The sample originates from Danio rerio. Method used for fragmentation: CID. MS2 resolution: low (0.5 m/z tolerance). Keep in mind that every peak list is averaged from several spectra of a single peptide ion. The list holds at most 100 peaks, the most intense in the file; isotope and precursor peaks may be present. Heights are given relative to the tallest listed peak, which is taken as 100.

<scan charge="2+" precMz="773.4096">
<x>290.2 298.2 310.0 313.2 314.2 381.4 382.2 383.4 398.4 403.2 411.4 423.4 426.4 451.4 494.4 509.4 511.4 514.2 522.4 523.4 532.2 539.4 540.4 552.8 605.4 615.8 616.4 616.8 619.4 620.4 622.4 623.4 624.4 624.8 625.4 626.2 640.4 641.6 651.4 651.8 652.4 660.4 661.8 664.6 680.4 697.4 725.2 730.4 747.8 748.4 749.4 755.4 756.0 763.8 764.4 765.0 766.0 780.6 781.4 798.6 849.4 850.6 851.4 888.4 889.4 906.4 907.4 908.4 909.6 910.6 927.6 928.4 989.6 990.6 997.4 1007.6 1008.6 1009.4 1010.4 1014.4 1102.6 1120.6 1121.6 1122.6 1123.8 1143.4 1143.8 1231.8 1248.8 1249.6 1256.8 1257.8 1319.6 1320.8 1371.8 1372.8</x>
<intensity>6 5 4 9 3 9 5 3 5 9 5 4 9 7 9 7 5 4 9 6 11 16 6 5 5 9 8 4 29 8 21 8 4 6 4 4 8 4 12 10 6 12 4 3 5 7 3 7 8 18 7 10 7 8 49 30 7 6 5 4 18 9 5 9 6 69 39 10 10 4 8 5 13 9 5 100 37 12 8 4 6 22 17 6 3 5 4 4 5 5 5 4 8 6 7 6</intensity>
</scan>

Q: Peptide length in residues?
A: The peptide is 14 residues long.

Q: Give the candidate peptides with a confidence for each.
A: ILAQITGTESELDR
Probability correct: 99%

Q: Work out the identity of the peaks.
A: 290.2 y2, 298.2 b3, 398.4 a4, 403.2 y3, 426.4 b4, 511.4 a5, 522.4 b5-NH3, 532.2 y4, 539.4 b5, 540.4 b5+i, 615.8 y11-H2O^2, 619.4 y5, 620.4 y5+i, 622.4 b6-H2O, 624.8 y11^2, 640.4 b6, 641.6 b6+i, 651.4 y12-H2O^2, 660.4 y12^2, 680.4 b7-NH3, 697.4 b7, 730.4 y6-H2O, 748.4 y6, 749.4 y6+i, 764.4 precursor-H2O^2, 780.6 b8-H2O, 798.6 b8, 849.4 y7, 850.6 y7+i, 888.4 y8-H2O, 906.4 y8, 907.4 y8+i, 927.6 b9, 928.4 b9+i, 1007.6 y9, 1008.6 y9+i, 1102.6 y10-H2O, 1120.6 y10, 1121.6 y10+i, 1256.8 b12, 1257.8 b12+i, 1319.6 y12, 1371.8 b13, 1372.8 b13+i

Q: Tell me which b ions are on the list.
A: b3, b4, b5, b6, b7, b8, b9, b12 and b13.

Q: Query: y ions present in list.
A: y2, y3, y4, y5, y6, y7, y8, y9, y10, y11 and y12.